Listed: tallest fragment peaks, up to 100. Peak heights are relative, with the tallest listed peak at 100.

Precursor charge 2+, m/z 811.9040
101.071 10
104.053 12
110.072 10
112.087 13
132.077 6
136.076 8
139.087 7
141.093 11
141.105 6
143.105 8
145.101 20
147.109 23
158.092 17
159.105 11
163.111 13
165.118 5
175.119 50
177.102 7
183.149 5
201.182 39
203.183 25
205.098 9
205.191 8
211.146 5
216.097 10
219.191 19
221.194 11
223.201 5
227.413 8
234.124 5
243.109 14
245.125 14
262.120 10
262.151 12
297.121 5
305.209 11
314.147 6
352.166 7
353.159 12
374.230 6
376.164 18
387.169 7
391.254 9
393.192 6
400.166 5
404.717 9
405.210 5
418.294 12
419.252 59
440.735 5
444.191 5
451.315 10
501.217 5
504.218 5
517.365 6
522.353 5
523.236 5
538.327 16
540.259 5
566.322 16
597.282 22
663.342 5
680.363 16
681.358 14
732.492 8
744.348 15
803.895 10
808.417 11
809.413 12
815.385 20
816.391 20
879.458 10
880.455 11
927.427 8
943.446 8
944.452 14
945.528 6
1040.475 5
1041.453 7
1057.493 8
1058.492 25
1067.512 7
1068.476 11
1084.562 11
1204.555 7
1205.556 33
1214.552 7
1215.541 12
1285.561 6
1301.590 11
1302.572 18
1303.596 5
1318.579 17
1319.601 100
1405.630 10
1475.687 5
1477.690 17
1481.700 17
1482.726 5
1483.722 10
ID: [iTRAQ8plex]-NFNQAFGFMSR
Probability correct: 99%
Mods: an iTRAQ 8-plex tag on the N-terminus
Monoisotopic mass: 1621.7978 Da
Bonds covered: 10 of 10
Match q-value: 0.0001
Observed mass: 1621.793 Da
Marked peaks: 175.119 -> y1 | 262.151 -> y2 | 393.192 -> y3 | 540.259 -> y4 | 597.282 -> y5 | 744.348 -> y6 | 815.385 -> y7 | 943.446 -> y8 | 1057.493 -> y9 | 1204.555 -> y10 | 419.252 -> b1 | 566.322 -> b2 | 680.363 -> b3 | 808.417 -> b4 | 879.458 -> b5 | 158.092 -> y1-NH3 | 245.125 -> y2-NH3 | 376.164 -> y3-NH3 | 523.236 -> y4-NH3 | 1040.475 -> y9-NH3 | 663.342 -> b3-NH3 | 391.254 -> a1 | 538.327 -> a2 | 314.147 -> int NQA | 352.166 -> int FGF | 101.071 -> immonium Q | 104.053 -> immonium M | 112.087 -> immonium R-NH3 | 809.413 -> b4+i | 816.391 -> y7+i | 880.455 -> b5+i

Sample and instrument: Sample origin: Capra hircus. Sample conditions: strain: Anhui white goat; material: ovary; itraq mix: prepubertal and pubertal ovaries. Digestion enzyme: trypsin. For these measurements the instrument was Q Exactive HF.